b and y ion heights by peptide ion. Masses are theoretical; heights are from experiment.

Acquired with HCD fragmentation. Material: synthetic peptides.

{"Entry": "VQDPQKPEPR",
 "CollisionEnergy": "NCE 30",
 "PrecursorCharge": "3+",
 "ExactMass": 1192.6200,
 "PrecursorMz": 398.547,
 "mz": [175.119, 228.134, 249.637, 272.172, 313.685, 343.161, 426.240, 483.754, 498.267, 547.783, 626.362, 754.421, 851.473],
 "intensity": [14.5, 16.5, 5.9, 86.5, 5.0, 9.0, 100.0, 18.5, 98.9, 14.6, 26.8, 5.1, 14.3],
 "assignment": ["y1", "b2", "y4++", "y2", "y5++", "b3", "y7++", "y8++", "y4", "y9++", "y5", "y6", "y7"]}

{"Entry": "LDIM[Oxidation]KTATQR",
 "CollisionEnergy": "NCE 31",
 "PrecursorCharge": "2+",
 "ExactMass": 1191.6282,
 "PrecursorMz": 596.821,
 "mz": [175.119, 229.118, 303.178, 342.202, 352.706, 404.225, 426.224, 475.262, 482.766, 489.238, 540.279, 576.310, 617.333, 704.405, 718.380, 851.440, 964.524],
 "intensity": [16.3, 23.0, 5.2, 19.8, 4.9, 12.1, 40.7, 31.2, 85.3, 14.0, 42.8, 100.0, 1.7, 76.0, 2.9, 28.1, 5.5],
 "assignment": ["y1", "b2", "y2", "b3", "y6++", "y3", "y7++", "y4", "y8++", "b4", "y9++", "y5", "b5", "y6", "b6", "y7", "y8"]}

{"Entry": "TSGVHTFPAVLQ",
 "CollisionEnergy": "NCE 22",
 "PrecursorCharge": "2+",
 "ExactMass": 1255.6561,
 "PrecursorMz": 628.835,
 "mz": [147.076, 189.087, 260.160, 359.229, 430.266, 449.725, 482.236, 499.259, 527.319, 555.801, 583.283, 674.387, 730.352, 827.405, 898.442, 912.494, 997.510, 1068.584, 1110.594],
 "intensity": [63.8, 0.7, 65.4, 3.6, 0.9, 3.1, 1.3, 23.4, 8.4, 15.8, 2.7, 0.9, 17.7, 1.0, 18.3, 0.6, 100.0, 0.9, 81.7],
 "assignment": ["y1", "b2", "y2", "y3", "y4", "b9++", "b5", "b10++", "y5", "b11++", "b6", "y6", "b7", "b8", "b9", "y8", "b10", "y10", "b11"]}

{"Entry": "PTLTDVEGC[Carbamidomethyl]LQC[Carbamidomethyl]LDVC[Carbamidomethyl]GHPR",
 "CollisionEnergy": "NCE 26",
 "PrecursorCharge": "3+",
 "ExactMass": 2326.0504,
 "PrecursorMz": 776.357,
 "mz": [175.119, 199.108, 272.172, 312.192, 313.645, 363.179, 409.231, 413.239, 420.693, 466.252, 477.235, 528.266, 557.250, 621.279, 626.283, 677.821, 725.351, 756.377, 757.837, 786.347, 840.378, 850.869, 900.403, 953.462, 957.916, 973.430, 1008.440, 1028.450, 1064.982, 1086.514, 1113.493, 1115.506, 1241.551, 1354.635],
 "intensity": [5.7, 49.0, 74.9, 13.2, 9.6, 22.8, 4.9, 15.2, 5.7, 29.3, 9.0, 28.1, 20.1, 12.8, 48.0, 4.8, 40.0, 21.3, 4.9, 49.3, 66.7, 47.5, 38.6, 36.6, 49.0, 23.3, 100.0, 11.2, 84.8, 8.4, 66.8, 50.0, 21.2, 5.7],
 "assignment": ["y1", "b2", "y2", "b3", "y5++", "y6++", "y3", "b4", "y7++", "y4", "y8++", "b5", "y9++", "y10++", "y5", "y11++", "y6", "b7", "y12++", "y13++", "y7", "y14++", "y15++", "y8", "y16++", "b9", "y17++", "b18++", "y18++", "b10", "y9", "y19++", "y10", "y11"]}

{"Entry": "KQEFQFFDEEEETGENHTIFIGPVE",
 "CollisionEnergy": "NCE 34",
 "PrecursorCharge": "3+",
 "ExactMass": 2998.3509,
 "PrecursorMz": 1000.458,
 "mz": [148.060, 247.129, 257.161, 344.182, 386.203, 401.203, 514.287, 533.272, 661.330, 808.399, 955.467, 1062.943, 1070.494, 1113.467, 1170.009, 1170.021, 1199.537, 1243.543, 1328.579, 1328.596],
 "intensity": [28.7, 24.6, 10.8, 69.2, 13.6, 100.0, 11.2, 11.6, 22.6, 21.9, 14.7, 17.7, 18.4, 39.2, 9.3, 9.3, 12.2, 13.3, 8.5, 8.5],
 "assignment": ["y1", "y2", "b2", "y3", "b3", "y4", "y5", "b4", "b5", "b6", "b7", "b17++", "b8", "b18++", "b19++", "y20++", "b9", "b20++", "b10", "b22++"]}

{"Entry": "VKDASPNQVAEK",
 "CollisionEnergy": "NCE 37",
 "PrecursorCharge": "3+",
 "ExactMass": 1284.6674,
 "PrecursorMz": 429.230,
 "mz": [147.113, 228.171, 276.155, 299.663, 343.198, 347.193, 356.685, 414.235, 446.261, 501.267, 574.320, 598.320, 688.362, 712.362, 785.415, 840.421],
 "intensity": [83.0, 8.3, 37.6, 2.9, 7.7, 100.0, 4.0, 3.3, 29.9, 33.6, 3.7, 2.9, 9.7, 8.2, 2.3, 2.7],
 "assignment": ["y1", "b2", "y2", "b6++", "b3", "y3", "b7++", "b4", "y4", "b5", "y5", "b6", "y6", "b7", "y7", "b8"]}

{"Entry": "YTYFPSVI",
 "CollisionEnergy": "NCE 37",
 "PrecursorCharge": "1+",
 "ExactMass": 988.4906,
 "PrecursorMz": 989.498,
 "mz": [132.102, 231.170, 265.118, 318.202, 415.255, 428.182, 562.324],
 "intensity": [9.7, 43.9, 100.0, 10.9, 47.5, 8.1, 4.1],
 "assignment": ["y1", "y2", "b2", "y3", "y4", "b3", "y5"]}

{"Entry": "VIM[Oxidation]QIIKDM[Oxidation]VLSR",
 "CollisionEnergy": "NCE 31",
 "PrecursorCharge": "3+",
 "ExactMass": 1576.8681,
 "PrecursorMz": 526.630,
 "mz": [175.119, 213.160, 262.151, 360.195, 375.235, 432.734, 474.303, 488.254, 489.276, 545.818, 601.338, 609.847, 621.339, 683.365, 736.366, 739.907, 864.461, 977.545],
 "intensity": [16.4, 30.4, 8.8, 10.5, 9.0, 22.8, 4.1, 3.3, 31.7, 29.1, 37.1, 33.4, 3.9, 100.0, 18.8, 15.1, 16.7, 12.8],
 "assignment": ["y1", "b2", "y2", "b3", "y3", "y7++", "y4", "b4", "y8++", "y9++", "b5", "y10++", "y5", "y11++", "y6", "y12++", "y7", "y8"]}